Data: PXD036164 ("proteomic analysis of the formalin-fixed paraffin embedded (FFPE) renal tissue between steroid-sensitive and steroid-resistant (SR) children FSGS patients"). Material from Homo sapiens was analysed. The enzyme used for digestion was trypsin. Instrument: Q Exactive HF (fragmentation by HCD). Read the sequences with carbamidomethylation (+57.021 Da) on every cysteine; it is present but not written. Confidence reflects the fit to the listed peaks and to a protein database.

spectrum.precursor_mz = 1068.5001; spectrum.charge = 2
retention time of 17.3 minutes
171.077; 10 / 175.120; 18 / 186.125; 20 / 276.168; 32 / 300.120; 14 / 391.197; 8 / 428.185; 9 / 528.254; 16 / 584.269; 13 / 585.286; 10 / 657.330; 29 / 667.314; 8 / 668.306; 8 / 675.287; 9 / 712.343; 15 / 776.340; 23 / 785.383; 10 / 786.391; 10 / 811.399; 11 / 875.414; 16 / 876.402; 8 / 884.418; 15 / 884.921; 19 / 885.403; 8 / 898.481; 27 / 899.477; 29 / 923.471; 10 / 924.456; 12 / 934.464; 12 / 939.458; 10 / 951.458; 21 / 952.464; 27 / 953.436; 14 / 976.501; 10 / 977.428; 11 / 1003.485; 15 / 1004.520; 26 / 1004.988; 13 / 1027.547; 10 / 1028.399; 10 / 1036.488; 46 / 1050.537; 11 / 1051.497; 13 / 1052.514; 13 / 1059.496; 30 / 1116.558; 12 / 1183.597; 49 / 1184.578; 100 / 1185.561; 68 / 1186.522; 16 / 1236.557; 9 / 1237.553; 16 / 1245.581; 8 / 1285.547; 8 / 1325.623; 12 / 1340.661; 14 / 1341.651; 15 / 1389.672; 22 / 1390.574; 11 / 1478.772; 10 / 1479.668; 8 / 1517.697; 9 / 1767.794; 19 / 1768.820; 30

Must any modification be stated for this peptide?
Yes, record oxidation on M6 and oxidation on M15.

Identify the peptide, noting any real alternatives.
LASAEM[Oxidation]QGSELQVTM[Oxidation]HDTR, very high, 99%

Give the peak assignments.
y1 (175.120), y2 (276.168), y3 (391.197), y4 (528.254), y5 (675.287), y6 (776.340), y7 (875.414), y8 (1003.485), y9 (1116.558), y10 (1245.581), y12 (1389.672), y13 (1517.697), y6-CH4SO (712.343), precursor-CH4SO++ (1036.488), precursor-H2O++ (1059.496)